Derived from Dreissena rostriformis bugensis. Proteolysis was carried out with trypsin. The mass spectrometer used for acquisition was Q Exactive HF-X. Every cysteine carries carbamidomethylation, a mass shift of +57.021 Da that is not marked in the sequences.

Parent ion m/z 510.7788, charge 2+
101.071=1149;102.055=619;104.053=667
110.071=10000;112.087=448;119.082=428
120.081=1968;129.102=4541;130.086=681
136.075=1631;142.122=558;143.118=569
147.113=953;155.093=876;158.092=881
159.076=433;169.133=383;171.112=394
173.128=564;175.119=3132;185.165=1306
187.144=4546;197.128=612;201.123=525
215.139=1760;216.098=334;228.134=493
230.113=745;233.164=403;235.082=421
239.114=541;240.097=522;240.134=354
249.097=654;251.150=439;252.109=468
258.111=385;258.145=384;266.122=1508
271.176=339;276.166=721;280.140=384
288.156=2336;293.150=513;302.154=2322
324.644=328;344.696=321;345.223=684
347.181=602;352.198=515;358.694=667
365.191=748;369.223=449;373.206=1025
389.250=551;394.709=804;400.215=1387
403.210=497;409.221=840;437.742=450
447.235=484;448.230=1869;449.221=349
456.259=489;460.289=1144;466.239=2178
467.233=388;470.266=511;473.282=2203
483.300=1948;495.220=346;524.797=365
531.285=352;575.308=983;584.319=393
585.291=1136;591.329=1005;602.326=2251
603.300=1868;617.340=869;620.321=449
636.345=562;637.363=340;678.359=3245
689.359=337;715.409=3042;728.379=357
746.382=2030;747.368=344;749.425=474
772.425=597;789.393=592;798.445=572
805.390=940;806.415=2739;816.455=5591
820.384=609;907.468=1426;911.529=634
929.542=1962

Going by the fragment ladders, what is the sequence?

From precursor m/z 510.7788 and charge 2+, the neutral mass comes to 1019.543 Da.

For the y series, read from the C-terminus and start from water plus a proton (19.018):
y1 175.119: +156.101 = R
y2 276.166: +101.047 = T
y3 389.250: +113.084 = L/I
y4 460.289: +71.039 = A
y5 591.329: +131.040 = M
y6 678.359: +87.030 = S
y7 806.415: +128.056 = Q
y8 907.468: +101.053 = T
From the final y ion to the whole peptide (MH+): 113.08 = L/I

The peptide in the match is ITQSMAITR, at 1019.543 Da by calculation. Telling L from I takes more than these masses.

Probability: 0.99
Matched peaks:
175.119	y1
276.166	y2
389.250	y3
460.289	y4
591.329	y5
678.359	y6
806.415	y7
907.468	y8
215.139	b2
158.092	y1-NH3
789.393	y7-NH3
394.709	y7-H2O 2+
197.128	b2-H2O
187.144	a2
101.071	immonium Q
104.053	immonium M
112.087	immonium R-NH3